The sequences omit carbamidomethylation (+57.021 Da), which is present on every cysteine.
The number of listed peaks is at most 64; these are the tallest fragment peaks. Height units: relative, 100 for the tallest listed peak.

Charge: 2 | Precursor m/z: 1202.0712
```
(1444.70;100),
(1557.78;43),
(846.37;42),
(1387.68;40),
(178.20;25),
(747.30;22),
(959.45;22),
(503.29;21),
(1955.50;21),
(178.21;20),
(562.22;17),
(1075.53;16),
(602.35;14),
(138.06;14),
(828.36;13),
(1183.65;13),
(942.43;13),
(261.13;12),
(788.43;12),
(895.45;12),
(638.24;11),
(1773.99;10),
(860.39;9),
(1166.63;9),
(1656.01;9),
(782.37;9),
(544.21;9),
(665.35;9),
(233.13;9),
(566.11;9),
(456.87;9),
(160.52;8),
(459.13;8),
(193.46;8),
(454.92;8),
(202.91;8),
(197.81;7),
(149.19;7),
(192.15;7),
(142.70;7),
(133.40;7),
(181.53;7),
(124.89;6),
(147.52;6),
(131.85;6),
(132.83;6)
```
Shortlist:
- M(ox)LGEDGQVIGPSQESAGEVGALDK (confidence 0.90)
Modified residues: oxidation on M1
Formula: C99H163N27O40S
Mass error: +0.3 ppm
Explained intensity: 59%
Protein: Cullin-7 (CUL7, Q14999)
Species: Homo sapiens
Measured neutral mass: 2402.128 Da
Order not fixed by the main ion series: M1-L2, G3-D5, G6-Q7, P11-Q13, E14-E18, G20-K24
Fragment matches: y_15 = 1444.70; y_16 = 1557.78; b_8 = 846.37; y_14 = 1387.68; b_7 = 747.30; b_9 = 959.45; y_5 = 503.29; b_5 = 562.22; y_11 = 1075.53; y_6 = 602.35; b_8-H2O = 828.36; b_9-NH3 = 942.43; b_2 = 261.13; b_9-CH4SO = 895.45; b_8-CH4SO = 782.37; b_5-H2O = 544.21; a_2 = 233.13

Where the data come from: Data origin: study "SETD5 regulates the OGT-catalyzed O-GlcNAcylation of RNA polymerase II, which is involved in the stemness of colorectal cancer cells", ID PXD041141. Species of origin: Homo sapiens. Sample details: material: cells; genotype: overexpression of Flag-tagged SETD5 and OGT; treatment: Thiamet-G (OGA inhibitor); extract: anti-FLAG immunoprecipitation, SETD5 gel band in-gel tryptic digest. Peptides were generated by digestion with trypsin. Spectra were acquired by HCD fragmentation; the instrument was Orbitrap Fusion Lumos.